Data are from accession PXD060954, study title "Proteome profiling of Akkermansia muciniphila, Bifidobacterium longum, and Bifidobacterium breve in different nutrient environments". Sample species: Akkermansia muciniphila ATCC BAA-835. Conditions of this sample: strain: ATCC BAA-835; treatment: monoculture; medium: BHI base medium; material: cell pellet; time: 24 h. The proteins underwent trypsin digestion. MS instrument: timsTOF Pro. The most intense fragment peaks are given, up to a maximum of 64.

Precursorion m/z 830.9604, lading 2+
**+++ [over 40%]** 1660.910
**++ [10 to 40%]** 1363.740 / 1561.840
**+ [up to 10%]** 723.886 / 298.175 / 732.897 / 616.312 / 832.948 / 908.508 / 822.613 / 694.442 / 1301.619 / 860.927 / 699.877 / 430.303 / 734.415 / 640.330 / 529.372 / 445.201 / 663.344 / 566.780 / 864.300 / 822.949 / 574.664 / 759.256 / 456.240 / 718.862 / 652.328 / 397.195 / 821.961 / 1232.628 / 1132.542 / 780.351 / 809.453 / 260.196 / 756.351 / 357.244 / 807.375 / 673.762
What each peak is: none
Candidate: no confident match